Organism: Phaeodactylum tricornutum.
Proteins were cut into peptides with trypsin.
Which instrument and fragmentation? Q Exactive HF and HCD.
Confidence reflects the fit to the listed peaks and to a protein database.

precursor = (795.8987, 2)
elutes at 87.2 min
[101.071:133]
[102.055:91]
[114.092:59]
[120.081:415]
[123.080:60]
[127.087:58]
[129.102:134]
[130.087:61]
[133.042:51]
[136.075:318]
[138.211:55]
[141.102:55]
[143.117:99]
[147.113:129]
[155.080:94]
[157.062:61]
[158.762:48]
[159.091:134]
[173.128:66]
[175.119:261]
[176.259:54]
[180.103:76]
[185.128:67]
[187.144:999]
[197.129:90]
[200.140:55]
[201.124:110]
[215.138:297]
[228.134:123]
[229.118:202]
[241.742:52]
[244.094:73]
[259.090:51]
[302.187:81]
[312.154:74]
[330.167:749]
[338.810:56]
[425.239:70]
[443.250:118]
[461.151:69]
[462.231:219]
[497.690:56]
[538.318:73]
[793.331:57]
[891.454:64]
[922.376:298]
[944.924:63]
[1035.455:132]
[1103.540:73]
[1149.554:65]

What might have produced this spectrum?
TIDLLISDEEWEK
Estimated confidence: 99%

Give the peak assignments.
187.144  a2+
330.167  b3+
922.376  y7+
215.138  b2+
462.231  y3+
229.118  int ID
129.102  y1-H2O+
159.091  W immonium
1035.455  y8+
147.113  y1+
443.250  b4+
201.124  int IS
102.055  E immonium
197.129  b2-H2O+
312.154  b3-H2O+
538.318  b5-H2O+
425.239  b4-H2O+
461.151  int SDEE
173.128  int IS-CO
130.087  y1-NH3+
259.090  int EE

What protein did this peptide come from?
dihydroxy-acid dehydratase (PHATRDRAFT_20547, B7G0B2), residues 508 to 520.

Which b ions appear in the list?
b2, b3 and b4.

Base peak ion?
At m/z 187.144 the ion is a2+, which denotes the first 2 residues (TI), charge 1+, minus CO.

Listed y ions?
y1, y3, y7 and y8.